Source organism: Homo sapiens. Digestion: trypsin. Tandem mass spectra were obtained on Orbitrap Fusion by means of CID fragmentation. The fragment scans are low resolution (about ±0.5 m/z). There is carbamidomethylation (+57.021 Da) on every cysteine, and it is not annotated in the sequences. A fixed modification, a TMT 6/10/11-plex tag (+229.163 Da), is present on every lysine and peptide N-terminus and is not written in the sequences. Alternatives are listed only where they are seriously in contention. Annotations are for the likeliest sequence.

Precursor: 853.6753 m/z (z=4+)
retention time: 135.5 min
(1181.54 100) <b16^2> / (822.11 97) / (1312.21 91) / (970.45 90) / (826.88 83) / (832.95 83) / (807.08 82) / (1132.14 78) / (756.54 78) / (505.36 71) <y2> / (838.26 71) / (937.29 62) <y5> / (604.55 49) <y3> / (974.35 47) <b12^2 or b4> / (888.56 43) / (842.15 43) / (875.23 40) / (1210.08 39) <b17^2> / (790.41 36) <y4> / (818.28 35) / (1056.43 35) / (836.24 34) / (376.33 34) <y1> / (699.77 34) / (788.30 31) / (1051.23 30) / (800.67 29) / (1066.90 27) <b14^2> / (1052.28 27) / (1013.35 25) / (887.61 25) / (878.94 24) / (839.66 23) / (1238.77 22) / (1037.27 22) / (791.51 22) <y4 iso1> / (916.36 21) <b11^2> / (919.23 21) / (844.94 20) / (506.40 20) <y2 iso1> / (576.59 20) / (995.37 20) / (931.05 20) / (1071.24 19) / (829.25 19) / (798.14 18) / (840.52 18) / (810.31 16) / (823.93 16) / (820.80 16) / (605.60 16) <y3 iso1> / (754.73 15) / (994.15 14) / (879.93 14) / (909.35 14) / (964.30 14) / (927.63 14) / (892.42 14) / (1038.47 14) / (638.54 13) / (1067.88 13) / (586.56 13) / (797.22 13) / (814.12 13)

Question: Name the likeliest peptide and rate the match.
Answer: KVCQEMYLTYGDGEEVGGM(+15.99)WVEK - 98%

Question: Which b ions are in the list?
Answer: b11, b14, b16 and b17.

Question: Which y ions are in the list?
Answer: y1, y2, y3, y4 and y5.

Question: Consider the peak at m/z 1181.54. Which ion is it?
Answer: Ion b16^2 is the peak at m/z 1181.54: the first 16 residues (KVCQEMYLTYGDGEEV), charge 2+.